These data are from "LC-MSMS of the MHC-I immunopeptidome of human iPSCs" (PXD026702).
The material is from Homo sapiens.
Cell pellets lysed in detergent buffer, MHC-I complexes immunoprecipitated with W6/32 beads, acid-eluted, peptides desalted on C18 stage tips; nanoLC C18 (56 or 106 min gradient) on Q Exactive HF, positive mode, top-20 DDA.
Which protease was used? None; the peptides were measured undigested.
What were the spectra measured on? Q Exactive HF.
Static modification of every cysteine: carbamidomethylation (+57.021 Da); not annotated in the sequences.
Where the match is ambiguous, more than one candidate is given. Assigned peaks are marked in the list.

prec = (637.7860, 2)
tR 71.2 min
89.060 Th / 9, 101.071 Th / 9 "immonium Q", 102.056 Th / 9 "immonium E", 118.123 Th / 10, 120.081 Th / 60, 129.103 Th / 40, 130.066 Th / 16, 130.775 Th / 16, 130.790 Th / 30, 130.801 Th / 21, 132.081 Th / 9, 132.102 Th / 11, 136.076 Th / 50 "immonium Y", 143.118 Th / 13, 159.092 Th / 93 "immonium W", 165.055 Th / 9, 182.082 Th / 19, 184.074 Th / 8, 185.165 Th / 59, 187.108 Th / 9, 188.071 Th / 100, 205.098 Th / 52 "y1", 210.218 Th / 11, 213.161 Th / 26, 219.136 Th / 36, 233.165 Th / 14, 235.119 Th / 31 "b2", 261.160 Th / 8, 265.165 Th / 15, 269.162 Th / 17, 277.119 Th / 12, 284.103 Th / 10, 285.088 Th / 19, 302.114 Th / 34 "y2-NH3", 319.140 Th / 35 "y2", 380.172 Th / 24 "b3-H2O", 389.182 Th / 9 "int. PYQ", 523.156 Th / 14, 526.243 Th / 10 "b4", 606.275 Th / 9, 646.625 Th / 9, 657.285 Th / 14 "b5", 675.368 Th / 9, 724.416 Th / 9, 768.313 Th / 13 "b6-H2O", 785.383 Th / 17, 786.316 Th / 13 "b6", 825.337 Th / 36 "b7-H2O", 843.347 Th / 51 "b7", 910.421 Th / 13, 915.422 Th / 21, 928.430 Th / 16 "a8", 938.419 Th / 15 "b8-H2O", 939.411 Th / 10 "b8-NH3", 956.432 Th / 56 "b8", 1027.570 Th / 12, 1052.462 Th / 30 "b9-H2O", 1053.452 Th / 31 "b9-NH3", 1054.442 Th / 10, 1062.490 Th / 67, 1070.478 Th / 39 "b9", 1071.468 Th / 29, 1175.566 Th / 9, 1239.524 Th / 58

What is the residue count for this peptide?
It has 10 residues.

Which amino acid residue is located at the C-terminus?
Tryptophan (W)

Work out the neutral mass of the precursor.
1273.557 Da, which is the difference m/z − 1.00728 multiplied by 2.

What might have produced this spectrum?
HPYQMEGLNW
ID confidence: confident
Could also be: -

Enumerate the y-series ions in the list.
y1 and y2.

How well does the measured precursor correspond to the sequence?
A theoretical m/z of 637.7848 puts the error at +1.9 ppm.